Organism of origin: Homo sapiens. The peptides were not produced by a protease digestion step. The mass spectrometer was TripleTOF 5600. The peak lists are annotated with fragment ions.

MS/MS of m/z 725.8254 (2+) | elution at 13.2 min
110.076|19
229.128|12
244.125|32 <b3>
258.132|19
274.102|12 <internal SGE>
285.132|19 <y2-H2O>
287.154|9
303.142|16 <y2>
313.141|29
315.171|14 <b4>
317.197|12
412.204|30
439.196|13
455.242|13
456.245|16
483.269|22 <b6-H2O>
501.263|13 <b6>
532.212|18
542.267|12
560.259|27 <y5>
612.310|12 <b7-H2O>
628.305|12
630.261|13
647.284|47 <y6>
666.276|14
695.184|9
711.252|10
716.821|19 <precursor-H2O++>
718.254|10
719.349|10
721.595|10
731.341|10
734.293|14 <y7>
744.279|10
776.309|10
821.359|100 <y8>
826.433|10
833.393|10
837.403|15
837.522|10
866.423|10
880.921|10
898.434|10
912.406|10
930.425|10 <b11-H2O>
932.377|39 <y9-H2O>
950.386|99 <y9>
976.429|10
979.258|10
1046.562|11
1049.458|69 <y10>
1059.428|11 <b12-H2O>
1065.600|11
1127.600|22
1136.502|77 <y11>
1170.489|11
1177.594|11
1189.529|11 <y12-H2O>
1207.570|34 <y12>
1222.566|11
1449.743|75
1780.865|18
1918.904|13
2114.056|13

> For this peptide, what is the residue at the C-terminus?
Histidine [H].

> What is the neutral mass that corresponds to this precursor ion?
1449.636 Da, calculated as (m/z − 1.00728) × 2.

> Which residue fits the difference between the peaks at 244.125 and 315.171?
Measured gap 71.046 versus residue mass 71.037: a match to alanine (A).

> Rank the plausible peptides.
SGVASVESSSGEAFH
Confidence in the match: confident
Next best: none in contention

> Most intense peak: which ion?
That peak, m/z 821.359, is y8: the last 8 residues (SSSGEAFH), charge 1+.